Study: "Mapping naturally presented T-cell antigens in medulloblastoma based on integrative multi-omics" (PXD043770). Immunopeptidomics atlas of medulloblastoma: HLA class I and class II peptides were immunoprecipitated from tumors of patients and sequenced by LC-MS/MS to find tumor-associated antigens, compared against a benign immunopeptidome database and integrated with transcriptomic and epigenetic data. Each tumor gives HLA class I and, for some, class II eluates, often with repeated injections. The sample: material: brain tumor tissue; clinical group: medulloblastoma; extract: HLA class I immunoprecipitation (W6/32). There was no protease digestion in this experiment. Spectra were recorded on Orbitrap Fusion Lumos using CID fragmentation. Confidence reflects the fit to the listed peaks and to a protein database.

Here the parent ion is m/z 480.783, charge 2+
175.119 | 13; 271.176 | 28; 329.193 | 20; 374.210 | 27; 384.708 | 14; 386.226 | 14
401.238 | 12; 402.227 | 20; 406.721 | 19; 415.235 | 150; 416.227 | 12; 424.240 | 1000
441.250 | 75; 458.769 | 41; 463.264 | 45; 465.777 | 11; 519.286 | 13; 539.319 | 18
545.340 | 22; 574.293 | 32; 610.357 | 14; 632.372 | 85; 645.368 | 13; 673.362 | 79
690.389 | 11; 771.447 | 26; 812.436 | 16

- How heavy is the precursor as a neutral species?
  Take the m/z, subtract 1.00728, multiply what remains by 2, and you get 959.551 Da.

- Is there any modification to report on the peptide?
  No, none.

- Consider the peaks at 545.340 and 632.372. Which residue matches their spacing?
  The two peaks differ by 87.032; this matches serine (S), residue mass 87.032.

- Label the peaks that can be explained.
  y5 545.340, y6 +S 632.372, b3 +ATR 329.193, b4 +S 416.227, b6 +SA 574.293, b7 +V 673.362, b8^2+ +R 415.235, y2-NH3 271.176, y7-NH3 771.447, y7-NH3^2+ 386.226, b8-NH3 812.436, b8-NH3^2+ 406.721, a7 645.368

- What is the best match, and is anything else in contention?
  1. ATRSSAVRL	0.99